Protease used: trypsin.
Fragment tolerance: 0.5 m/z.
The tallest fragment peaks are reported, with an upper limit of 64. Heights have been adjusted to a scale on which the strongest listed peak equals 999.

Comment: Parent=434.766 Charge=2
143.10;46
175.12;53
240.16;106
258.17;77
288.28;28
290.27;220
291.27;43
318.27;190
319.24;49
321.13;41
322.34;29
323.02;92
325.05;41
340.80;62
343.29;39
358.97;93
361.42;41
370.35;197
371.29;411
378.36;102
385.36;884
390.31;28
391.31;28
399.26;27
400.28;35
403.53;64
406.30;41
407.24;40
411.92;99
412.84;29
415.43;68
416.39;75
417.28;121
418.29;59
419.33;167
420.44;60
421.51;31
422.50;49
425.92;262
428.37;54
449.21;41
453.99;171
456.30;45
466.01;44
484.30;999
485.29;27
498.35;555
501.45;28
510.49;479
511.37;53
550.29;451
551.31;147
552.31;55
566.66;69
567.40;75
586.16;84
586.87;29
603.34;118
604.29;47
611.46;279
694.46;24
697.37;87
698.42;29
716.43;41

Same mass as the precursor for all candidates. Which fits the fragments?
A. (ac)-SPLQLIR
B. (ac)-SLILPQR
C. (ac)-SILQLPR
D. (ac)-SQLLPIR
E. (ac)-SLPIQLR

D, namely (ac)-SQLLPIR.

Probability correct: 98%
Interpreted peaks:
175.12	y1
240.16	b2-18
258.17	b2
288.28	y2
343.29	a3
370.35	y6^2
371.29	b3
385.36	y3
425.92	parent-18^2
456.30	a4
484.30	b4
485.29	b4 isotope
498.35	y4
611.46	y5
694.46	b6